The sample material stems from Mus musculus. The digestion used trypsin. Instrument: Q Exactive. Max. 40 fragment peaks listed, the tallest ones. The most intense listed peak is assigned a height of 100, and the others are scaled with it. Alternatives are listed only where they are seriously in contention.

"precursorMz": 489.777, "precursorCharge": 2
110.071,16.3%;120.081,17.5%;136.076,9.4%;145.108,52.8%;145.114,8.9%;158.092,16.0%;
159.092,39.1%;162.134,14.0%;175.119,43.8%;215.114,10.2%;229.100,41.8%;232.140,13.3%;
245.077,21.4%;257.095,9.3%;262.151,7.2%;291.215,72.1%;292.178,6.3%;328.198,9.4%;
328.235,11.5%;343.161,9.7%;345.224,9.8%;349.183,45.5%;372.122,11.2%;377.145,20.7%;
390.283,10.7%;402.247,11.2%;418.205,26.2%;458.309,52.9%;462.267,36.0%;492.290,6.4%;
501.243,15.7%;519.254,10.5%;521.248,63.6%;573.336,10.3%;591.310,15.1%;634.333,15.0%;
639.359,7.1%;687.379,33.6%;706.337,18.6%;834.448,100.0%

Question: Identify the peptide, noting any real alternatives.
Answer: [iTRAQ4plex]-FNDILGR (0.99)

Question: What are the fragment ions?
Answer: y1 175.119, y2 232.140, y3 345.224, y4 458.309, y5 573.336, y6 687.379, b1 292.178, b3 521.248, b4 634.333, y1-17 158.092, y2-17 215.114, y3-17 328.198, NDI internal 343.161, imm F 120.081, whole tag 145.108

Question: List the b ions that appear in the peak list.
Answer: b1, b3 and b4.

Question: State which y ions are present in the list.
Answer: y1, y2, y3, y4, y5 and y6.

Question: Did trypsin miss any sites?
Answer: No, none.